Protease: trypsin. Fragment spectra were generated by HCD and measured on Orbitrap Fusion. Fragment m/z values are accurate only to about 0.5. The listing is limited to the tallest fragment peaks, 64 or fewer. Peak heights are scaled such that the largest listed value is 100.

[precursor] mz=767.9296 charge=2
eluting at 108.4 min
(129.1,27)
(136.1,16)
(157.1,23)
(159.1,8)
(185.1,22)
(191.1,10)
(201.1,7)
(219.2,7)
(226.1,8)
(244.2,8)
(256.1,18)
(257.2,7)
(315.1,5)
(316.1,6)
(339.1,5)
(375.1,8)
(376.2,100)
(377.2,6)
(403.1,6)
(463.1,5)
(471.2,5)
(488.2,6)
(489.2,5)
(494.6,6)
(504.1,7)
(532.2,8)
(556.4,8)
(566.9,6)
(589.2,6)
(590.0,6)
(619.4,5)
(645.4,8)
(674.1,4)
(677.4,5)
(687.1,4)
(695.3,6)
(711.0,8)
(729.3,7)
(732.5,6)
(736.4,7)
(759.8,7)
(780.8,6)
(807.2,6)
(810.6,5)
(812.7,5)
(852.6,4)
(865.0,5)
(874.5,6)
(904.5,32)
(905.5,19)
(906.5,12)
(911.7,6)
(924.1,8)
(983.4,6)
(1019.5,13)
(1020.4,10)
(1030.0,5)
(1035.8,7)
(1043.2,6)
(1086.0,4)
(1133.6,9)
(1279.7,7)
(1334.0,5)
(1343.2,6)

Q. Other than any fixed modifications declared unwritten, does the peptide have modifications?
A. Modifications to report: none.

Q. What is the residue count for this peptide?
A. 14 residues long.

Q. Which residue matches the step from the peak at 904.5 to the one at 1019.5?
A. Observed difference: 115.0. Matching residue: aspartate (D). Residue mass: 115.0.

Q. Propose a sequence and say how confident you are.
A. AIAFLDPAFSELLK
Confidence: secure

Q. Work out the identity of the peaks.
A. 129.1 -> y1-H2O, 157.1 -> a2, 185.1 -> b2, 256.1 -> b3, 375.1 -> a4, 403.1 -> b4, 566.9 -> y10++, 589.2 -> y5, 732.5 -> y13++, 736.4 -> y6, 904.5 -> y8, 905.5 -> y8 isotope, 1019.5 -> y9, 1020.4 -> y9 isotope, 1279.7 -> y11

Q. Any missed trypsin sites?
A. It has none.

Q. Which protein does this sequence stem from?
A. E3 ubiquitin-protein ligase (dtx3l.L, A0A1L8EV76), residues 135 to 148.

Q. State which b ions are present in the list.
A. b2, b3 and b4.

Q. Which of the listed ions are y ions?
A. y5, y6, y8, y9, y10, y11 and y13.